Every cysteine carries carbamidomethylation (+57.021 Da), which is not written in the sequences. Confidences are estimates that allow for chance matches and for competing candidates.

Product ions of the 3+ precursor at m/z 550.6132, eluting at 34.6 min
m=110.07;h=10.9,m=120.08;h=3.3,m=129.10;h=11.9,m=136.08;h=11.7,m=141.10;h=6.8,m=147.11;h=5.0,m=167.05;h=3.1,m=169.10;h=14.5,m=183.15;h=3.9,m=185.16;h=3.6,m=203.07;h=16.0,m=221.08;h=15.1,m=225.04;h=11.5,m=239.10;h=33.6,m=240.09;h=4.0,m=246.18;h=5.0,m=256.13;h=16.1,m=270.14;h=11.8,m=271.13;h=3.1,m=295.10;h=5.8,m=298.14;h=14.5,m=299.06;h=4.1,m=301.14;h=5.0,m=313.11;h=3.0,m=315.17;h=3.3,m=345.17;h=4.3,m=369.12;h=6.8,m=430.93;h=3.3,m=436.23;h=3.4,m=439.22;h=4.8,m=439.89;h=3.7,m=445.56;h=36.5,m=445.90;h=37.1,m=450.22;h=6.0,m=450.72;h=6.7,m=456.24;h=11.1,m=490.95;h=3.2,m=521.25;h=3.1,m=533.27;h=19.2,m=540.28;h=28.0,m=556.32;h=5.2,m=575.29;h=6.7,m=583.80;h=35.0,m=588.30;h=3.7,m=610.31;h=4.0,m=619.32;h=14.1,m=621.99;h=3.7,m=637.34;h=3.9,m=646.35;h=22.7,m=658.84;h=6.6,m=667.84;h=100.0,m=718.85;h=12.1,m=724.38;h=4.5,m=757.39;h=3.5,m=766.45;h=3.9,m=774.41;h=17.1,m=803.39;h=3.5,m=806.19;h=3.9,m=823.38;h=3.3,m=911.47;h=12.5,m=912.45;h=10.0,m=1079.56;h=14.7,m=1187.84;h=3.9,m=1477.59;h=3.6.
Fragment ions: 533.27 [y5] | 646.35 [y6] | 774.41 [y7] | 911.47 [y8] | 456.24 [y8 2+] | 1079.56 [y10] | 540.28 [y10 2+] | 583.80 [y11 2+] | 619.32 [y12 2+] | 667.84 [y13 2+] | 445.56 [y13 3+] | 724.38 [y14 2+] | 203.07 [b2] | 315.17 [y6-NH3 2+] | 610.31 [y12-H2O 2+] | 658.84 [y13-H2O 2+] | 298.14 [b3-H2O] | 141.10 [internal-PA-CO] | 169.10 [internal-PA] | 256.13 [internal-PAS] | 110.07 [immonium H] | 445.90 [y13 3+ iso1]
First choice: N(+0.98)SLPASPAHQLSSSPR
Probability correct: 99%
Formula: C69H112N22O25
Calculated mass: 1648.8169 Da
Matched intensity: 63%
Cleavages seen: 9 of 15
Protein: Histone-lysine N-methyltransferase, H3 lysine-79 specific (DOT1L, Q8TEK3)
Residues: 996-1011
Species: Homo sapiens
Neutral mass: 1648.818 Da
Order not shown by the fragments: N1-S2, P7-A8, S12-R16

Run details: Derived from Homo sapiens. Digested with trypsin. The technique used to fragment the peptides was HCD.